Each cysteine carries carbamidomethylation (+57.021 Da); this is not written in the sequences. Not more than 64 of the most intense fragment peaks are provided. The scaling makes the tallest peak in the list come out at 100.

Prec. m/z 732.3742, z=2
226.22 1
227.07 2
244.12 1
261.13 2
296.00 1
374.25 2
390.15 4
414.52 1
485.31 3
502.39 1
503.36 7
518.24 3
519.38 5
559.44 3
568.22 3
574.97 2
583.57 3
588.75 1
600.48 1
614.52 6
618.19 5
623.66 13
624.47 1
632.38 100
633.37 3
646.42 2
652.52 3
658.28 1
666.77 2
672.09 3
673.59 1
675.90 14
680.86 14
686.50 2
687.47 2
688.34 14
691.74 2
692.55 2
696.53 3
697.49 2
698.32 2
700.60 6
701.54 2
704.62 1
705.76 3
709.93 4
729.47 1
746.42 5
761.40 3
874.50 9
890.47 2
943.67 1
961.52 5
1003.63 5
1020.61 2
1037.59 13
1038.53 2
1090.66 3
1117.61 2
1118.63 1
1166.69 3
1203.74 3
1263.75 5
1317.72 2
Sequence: LSPEYKQN[+0.9840]EINK
ID confidence: very high, 98%
Calculated monoisotopic mass: 1462.7304 Da | Precursor mass error: +2.4 ppm | Intensity explained: 60% | Taxon: Mus musculus | Measured neutral mass: 1462.734 Da | Order not fixed by the main ion series: Q7-N8
Marked peaks:
m/z 261.13: y2
m/z 374.25: y3
m/z 485.31: y4-H2O
m/z 503.36: y4
m/z 519.38: y8^2+
m/z 623.66: y10-H2O^2+
m/z 632.38: y10^2+
m/z 675.90: y11^2+
m/z 746.42: y6
m/z 874.50: y7
m/z 961.52: b8
m/z 1037.59: y8
m/z 1038.53: y8 13C
m/z 1090.66: b9
m/z 1166.69: y9
m/z 1203.74: b10
m/z 1263.75: y10
m/z 1317.72: b11

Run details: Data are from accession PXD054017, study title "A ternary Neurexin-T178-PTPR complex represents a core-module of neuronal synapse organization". The study covers Mus musculus and Rattus norvegicus. Recorded for this sample: material: brain membrane fraction; treatment: affinity purification with anti-NRX1-3; method: Orbitrap Elite, CID top10. Proteins were cut into peptides with trypsin. The fragmentation method was CID. Fragments were measured at unit resolution, so match them within 0.5 m/z.